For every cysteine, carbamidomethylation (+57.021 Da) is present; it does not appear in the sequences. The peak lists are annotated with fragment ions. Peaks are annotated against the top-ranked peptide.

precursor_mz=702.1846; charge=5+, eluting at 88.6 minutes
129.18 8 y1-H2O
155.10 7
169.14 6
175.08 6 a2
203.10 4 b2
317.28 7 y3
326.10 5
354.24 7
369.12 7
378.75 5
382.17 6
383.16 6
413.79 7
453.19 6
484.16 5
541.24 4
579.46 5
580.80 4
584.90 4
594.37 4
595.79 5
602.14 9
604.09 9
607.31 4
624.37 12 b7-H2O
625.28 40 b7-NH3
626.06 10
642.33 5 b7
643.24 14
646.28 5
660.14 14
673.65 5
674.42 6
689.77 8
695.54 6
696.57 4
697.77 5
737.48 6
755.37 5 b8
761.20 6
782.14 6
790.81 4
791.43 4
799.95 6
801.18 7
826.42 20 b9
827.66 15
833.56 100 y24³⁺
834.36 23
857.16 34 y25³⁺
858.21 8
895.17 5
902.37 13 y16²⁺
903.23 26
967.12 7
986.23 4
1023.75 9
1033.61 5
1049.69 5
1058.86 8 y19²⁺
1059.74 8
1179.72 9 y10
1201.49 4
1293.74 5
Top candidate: MAPVEGGLALAPGAGVALKPGGYHLMFLDLKDGLK (90%)
PTMs: none
Elemental formula: C161H260N40O43S2
Precursor error: +1.0 ppm
Explained intensity: 43%
Backbone bonds with an ion: 10 of 34
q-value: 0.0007
Organism: Methylorubrum extorquens
Order not shown by the fragments: M1-A2, P3-G7, P12-V16, A17-K19, P20-L25, M26-D32, G33-K35

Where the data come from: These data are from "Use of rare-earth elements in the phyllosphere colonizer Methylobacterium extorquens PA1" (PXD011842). Origin (species): Methylorubrum extorquens PA1. Experimental condition: strain: PA1; material: bacterial cells; setting: in planta (Arabidopsis thaliana phyllosphere). Digested with trypsin. Instrument: Orbitrap Fusion; fragmentation: HCD. The fragment scans are low resolution (about ±0.5 m/z).